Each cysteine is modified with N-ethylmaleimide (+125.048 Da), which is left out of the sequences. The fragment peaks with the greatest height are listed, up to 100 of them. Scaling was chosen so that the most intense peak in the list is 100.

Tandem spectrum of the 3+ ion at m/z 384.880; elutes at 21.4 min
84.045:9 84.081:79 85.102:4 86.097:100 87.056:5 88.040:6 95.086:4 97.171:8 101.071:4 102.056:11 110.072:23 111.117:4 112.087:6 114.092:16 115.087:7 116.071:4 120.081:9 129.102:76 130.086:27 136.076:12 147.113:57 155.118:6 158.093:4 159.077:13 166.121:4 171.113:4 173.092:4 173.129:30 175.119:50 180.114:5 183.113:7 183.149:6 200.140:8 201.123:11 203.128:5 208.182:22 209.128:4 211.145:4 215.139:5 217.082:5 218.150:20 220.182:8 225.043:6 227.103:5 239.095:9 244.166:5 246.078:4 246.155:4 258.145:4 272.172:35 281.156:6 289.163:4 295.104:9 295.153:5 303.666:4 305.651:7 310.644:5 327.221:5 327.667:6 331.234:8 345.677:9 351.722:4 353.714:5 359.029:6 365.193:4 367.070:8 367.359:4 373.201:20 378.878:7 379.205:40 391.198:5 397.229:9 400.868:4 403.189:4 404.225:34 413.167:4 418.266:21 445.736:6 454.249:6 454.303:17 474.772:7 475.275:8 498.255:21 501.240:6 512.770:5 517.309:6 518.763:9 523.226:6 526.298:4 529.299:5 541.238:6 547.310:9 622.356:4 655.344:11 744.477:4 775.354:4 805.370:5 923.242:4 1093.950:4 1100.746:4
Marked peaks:
mz,ion
147.113,y1
218.150,y2
331.234,y3
166.121,y3 2+
418.266,y4
547.310,y5
512.770,y9 2+
129.102,b2 2+
246.155,b4 2+
303.666,b5 2+
130.086,y1-NH3
200.140,y2-H2O
201.123,y2-NH3
529.299,y5-H2O
295.153,b5-NH3 2+
805.370,b7-NH3
403.189,b7-NH3 2+
378.878,precursor-H2O 3+
379.205,precursor-NH3 3+
84.045,imm(E-H2O)
84.081,imm(K-NH3)
86.097,imm(L/I)
88.040,imm(D)
102.056,imm(E)
136.076,imm(Y)
Best hit: KKYADESIAK [0.99]
Modified residues: none | Molecular formula: C51H85N13O17 | Monoisotopic mass: 1151.6186 Da | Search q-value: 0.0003 | Observed mass: 1151.618 Da

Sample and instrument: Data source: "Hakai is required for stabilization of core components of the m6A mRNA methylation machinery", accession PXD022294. The sample was taken from Drosophila melanogaster. Experimental condition: strain: S2R+; material: cells; genotype: control knockdown (lacZ dsRNA). Proteolysis was carried out with trypsin. Acquired on Q Exactive Plus with HCD.